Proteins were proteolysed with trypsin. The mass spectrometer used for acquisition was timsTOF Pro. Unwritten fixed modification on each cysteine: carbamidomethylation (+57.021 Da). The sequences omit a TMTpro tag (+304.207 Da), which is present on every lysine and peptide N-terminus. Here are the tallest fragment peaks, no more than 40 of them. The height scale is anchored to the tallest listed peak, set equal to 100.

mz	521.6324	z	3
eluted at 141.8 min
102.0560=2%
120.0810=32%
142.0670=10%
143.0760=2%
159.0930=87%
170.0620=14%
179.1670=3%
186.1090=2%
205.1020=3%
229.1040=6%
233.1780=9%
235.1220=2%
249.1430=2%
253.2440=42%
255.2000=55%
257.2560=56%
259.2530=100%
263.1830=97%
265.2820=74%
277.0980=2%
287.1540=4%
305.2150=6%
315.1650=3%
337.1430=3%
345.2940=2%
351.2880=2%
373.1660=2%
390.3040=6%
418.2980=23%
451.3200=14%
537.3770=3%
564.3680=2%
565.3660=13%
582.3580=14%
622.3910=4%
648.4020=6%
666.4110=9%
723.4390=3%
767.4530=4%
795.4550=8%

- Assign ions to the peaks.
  {"451.3200": "y(1) +K", "582.3580": "y(2) +M", "418.2980": "b(1) +I", "565.3660": "b(2) +F", "666.4110": "b(3) +T", "795.4550": "b(4) +E", "648.4020": "b(3)-H2O", "390.3040": "a(1)", "537.3770": "a(2)", "102.0560": "E immonium", "120.0810": "F immonium", "159.0930": "W immonium", "305.2150": "whole tag"}

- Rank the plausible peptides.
  IFTEWMK
Probability correct: 99%